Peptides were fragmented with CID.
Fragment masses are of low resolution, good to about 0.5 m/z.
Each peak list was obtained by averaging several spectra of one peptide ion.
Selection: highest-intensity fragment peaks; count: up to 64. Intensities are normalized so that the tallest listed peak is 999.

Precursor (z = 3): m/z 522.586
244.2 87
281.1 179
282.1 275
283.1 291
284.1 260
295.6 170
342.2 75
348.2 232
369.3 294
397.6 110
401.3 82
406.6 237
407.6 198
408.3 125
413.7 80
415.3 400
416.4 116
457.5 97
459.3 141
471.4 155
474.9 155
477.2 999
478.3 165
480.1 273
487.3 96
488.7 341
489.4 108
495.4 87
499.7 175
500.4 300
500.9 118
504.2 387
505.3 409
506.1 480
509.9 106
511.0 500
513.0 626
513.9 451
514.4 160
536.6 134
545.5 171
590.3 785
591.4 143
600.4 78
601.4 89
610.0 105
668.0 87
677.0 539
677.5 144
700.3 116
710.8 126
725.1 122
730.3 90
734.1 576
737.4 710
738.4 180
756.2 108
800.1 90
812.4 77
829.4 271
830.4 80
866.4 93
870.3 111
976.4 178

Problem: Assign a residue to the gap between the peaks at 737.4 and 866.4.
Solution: The spacing of 129.0 matches glutamate (E), whose residue mass is 129.0.

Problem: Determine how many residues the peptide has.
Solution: A total of 13 residues.

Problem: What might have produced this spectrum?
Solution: VNKDNEEFIESNK
Estimated confidence: 99%
Competing matches: none found

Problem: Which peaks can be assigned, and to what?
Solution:
y4	477.2
y5	590.3
y6	737.4
y12 2+	734.1
y11 2+	677.0
b7 2+	415.3
b8 2+	488.7
y6 2+	369.3
b7	829.4
y3	348.2
y6 13C	738.4
b8	976.4
b9 2+	545.5
y4 13C	478.3
y5 13C	591.4
b12 2+	710.8
b6	700.3
b10 2+	610.0
y7	866.4
b7 13C	830.4
b7-NH3	812.4
b3	342.2

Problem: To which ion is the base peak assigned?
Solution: m/z 477.2 is due to y4, that is, the last 4 residues (ESNK), charge 1+.

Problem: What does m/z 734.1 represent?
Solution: mz=734.1; ion=y12 2+; description=the last 12 residues (NKDNEEFIESNK), charge 2+